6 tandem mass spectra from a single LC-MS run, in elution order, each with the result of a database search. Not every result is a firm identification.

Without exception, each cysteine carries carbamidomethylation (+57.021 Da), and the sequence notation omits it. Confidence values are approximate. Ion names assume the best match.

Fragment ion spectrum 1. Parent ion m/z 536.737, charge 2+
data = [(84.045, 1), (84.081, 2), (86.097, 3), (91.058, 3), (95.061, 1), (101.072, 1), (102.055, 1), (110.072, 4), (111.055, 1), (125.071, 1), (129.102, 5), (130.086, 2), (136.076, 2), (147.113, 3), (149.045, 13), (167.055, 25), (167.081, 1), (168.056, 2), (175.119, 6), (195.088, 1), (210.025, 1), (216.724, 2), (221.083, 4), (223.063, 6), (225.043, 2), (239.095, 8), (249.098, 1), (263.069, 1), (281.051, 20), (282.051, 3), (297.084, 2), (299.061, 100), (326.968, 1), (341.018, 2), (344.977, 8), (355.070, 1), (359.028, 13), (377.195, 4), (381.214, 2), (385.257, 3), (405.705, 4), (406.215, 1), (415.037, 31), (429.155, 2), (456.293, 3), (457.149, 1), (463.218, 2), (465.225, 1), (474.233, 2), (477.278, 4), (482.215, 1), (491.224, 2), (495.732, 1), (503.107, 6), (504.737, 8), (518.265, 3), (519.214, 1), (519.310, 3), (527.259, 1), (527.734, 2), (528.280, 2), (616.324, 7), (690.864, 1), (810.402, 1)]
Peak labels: imm L/I (86.097), imm H (110.072), y1 (175.119), b2 (263.069), y6(2+) (377.195), y3 (385.257), y7(2+) (405.705), a4 (429.155), y4 (456.293), b4 (457.149), y8(2+) (463.218), p-CH4SO(2+) (504.737), p-H2O(2+) (527.734), y5 (616.324), y7 (810.402)
Proposed peptides:
* M[Oxidation]DGHCAPLR	strong
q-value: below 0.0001; Residues whose order the peaks leave open: P7-L8

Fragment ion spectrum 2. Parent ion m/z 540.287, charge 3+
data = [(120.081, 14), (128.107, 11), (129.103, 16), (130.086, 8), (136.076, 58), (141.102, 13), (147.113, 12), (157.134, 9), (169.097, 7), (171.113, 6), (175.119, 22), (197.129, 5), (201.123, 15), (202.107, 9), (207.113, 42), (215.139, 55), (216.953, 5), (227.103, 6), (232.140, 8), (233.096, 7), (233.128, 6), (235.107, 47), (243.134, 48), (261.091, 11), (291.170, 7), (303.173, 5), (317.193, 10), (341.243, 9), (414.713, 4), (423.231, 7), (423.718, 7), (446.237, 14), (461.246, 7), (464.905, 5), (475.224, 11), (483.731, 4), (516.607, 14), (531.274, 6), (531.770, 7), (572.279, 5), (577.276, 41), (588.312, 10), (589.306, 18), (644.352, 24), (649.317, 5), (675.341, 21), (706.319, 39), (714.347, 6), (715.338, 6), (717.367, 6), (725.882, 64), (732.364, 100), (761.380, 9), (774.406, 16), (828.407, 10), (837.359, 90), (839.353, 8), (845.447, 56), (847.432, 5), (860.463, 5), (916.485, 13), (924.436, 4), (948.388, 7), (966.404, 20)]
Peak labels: imm F (120.081), imm Y (136.076), a2 (141.102), b2 (169.097), y1 (175.119), y4 (461.246), y13(3+) (516.607), y5-NH3 (572.279), y5 (589.306), y11(2+) (644.352), y12-NH3(2+) (717.367), y12(2+) (725.882), y13(2+) (774.406)
Proposed peptides:
* APYARPNFLQNTAR	strong
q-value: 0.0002; Source protein: Polypeptide N-acetylgalactosaminyltransferase 4 (Galnt4, O08832); Residues whose order the peaks leave open: A4-L9, N11-A13
Likely interfering peptide: LEMEMEAAR, charge 2, m/z 540.25; its peaks: b2 (243.134), y3 (317.193), y4 (446.237), y5 (577.276), y6 (706.319), y7 (837.359), y8 (966.404)

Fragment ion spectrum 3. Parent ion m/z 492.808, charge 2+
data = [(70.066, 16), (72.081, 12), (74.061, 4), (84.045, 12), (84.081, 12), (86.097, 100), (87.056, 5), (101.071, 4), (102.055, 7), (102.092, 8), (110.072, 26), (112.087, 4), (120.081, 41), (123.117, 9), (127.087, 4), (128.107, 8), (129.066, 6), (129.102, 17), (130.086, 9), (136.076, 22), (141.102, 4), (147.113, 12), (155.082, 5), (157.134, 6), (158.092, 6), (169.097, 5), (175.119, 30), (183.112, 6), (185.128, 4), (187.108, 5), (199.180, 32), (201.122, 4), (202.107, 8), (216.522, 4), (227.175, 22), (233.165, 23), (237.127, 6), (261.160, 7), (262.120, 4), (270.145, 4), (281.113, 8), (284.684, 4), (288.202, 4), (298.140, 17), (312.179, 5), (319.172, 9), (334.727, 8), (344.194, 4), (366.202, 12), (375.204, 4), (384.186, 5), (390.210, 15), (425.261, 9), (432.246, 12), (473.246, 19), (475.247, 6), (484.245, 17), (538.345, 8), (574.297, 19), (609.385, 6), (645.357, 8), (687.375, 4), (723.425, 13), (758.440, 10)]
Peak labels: imm P (70.066), imm T (74.061), imm K-NH3 (84.081), imm L/I (86.097), y1-H2O (129.102), y1-NH3 (130.086), y1 (147.113), a2 (199.180), b2 (227.175), int. APT (270.145), y4 (432.246), y7 (645.357), y8 (758.440)
Proposed peptides:
* ILLAAAPTSK	moderate
Likely interfering peptide: LFNAIIHR, charge 2, m/z 492.29; its peaks: y1 (175.119), b2 (261.160), y2 (312.179), b3 (375.204), y3 (425.261), y4 (538.345), y5 (609.385), y6 (723.425)

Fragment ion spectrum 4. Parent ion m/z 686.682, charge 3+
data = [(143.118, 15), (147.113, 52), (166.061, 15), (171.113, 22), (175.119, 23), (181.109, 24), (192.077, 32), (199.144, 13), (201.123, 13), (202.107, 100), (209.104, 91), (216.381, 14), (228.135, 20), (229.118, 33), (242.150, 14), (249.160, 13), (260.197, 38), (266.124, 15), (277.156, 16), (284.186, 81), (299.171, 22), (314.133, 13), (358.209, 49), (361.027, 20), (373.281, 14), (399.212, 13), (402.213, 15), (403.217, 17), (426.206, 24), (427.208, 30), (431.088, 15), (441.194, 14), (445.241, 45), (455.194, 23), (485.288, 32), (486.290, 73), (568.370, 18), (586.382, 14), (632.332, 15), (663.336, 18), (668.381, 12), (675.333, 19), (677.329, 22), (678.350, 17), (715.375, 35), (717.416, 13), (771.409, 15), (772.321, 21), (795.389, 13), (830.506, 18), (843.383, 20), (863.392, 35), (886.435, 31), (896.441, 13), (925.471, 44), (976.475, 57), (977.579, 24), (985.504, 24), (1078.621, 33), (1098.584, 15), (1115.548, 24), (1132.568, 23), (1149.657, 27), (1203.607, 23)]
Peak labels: y1 (147.113), a2 (181.109), b2 (209.104), y2 (260.197), b3 (266.124), y3 (373.281), b8(2+) (455.194), y6 (717.416), b7 (772.321), y7 (830.506), b15(2+) (843.383), y16(2+) (925.471), y8 (977.579), y9 (1078.621), y10 (1149.657)
Proposed peptides:
* AHGFEETHATFLQTDLLK	very strong
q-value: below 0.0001; Source protein: Zinc finger ZZ-type and EF-hand domain-containing protein 1 (Zzef1, Q5SSH7); Residues whose order the peaks leave open: A1-H2, F4-T7, Q13-D15

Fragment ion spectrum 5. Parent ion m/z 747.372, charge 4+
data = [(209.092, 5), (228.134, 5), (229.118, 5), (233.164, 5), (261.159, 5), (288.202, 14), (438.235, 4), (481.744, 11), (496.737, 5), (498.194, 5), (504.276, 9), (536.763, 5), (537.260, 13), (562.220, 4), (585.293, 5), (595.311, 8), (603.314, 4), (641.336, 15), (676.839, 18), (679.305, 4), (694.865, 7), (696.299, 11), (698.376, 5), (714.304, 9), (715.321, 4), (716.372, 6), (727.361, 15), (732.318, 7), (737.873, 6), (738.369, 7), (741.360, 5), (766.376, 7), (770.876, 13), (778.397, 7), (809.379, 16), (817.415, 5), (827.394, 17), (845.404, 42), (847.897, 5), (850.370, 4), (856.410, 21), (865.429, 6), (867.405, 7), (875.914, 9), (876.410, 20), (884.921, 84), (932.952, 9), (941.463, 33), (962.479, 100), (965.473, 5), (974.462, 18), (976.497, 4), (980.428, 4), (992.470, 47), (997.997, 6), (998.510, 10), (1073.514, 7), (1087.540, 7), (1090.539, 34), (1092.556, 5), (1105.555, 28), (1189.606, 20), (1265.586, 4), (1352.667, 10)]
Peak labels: b2-H2O (209.092), int. VQ (228.134), int. LF-CO (233.164), int. LF (261.159), y2 (288.202), y8(2+) (481.744), y4 (504.276), y9-H2O(2+) (536.763), y9-NH3(2+) (537.260), y10(2+) (595.311), y5 (641.336), y11(2+) (676.839), b7-H2O (714.304), y12(2+) (727.361), b7 (732.318), y13(2+) (770.876), y6 (778.397), b8-H2O (827.394), b8 (845.404), y15-NH3(2+) (847.897), y15(2+) (856.410), y7 (865.429), y16-H2O(2+) (875.914), y16-NH3(2+) (876.410), y16(2+) (884.921), y17-NH3(2+) (932.952), y17(2+) (941.463), y8 (962.479), b9-H2O (974.462), b9 (992.470), y18(2+) (997.997), y9-NH3 (1073.514), b10-H2O (1087.540), y9 (1090.539), b10 (1105.555), y10 (1189.606), y11 (1352.667)
Proposed peptides:
* EPYSGPTLFLLGGNSTYVQPSHHSEIR	very strong
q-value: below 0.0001; Source protein: sn-1-specific diacylglycerol lipase ABHD11 (Abhd11, Q8K4F5); Residues whose order the peaks leave open: E1-T7, G13-N14, S24-E25, I26-R27

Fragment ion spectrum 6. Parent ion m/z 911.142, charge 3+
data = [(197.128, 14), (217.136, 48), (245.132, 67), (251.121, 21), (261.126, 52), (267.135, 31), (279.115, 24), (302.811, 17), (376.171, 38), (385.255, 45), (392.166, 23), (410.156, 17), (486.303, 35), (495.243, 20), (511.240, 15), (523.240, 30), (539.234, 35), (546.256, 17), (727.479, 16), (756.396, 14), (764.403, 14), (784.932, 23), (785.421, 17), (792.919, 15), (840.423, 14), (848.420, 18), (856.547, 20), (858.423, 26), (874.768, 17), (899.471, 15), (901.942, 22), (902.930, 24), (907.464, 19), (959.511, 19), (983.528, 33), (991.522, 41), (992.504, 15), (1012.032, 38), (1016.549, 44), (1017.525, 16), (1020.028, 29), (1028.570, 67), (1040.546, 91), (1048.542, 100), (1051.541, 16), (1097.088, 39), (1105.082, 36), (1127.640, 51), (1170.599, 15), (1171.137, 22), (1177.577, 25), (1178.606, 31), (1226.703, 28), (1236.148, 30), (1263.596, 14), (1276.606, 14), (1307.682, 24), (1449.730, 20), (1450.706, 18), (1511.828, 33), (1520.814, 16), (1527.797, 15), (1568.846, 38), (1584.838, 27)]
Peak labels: a2 (217.136), b2 (245.132), int. MF-CO (251.121), int. MF (279.115), b3 (376.171), y3 (385.255), int. MMF (410.156), y4 (486.303), a4 (495.243), b4 (523.240), y6 (727.479), y14(2+) (764.403), y15(2+) (792.919), y17(2+) (907.464), y19(2+) (991.522), y20(2+) (1020.028), y9 (1028.570), y21(2+) (1048.542), y22(2+) (1105.082), y10 (1127.640), y23(2+) (1178.606), y11 (1226.703), y14 (1527.797), y15 (1584.838)
Proposed peptides:
* IMMFIGGPATQGPGM[Oxidation]VVGDELKTPIR	strong
* IM[Oxidation]MFIGGPATQGPGMVVGDELKTPIR	very weak
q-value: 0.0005; Source protein: Protein transport protein Sec23A (Sec23a, Q01405); Residues whose order the peaks leave open: I1-M2, P8-A9, T10-Q11, P13-M15, G18-E20, L21-K22, P24-R26

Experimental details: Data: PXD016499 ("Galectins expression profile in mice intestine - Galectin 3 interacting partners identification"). The sample was prepared from Mus musculus. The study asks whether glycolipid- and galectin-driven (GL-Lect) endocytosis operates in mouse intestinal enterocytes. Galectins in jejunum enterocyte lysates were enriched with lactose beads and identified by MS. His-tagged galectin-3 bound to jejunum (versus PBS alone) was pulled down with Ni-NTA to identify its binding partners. Recorded for this sample: strain: C57BL/6; material: jejunum enterocytes. Digestion: trypsin. The fragmentation method was HCD.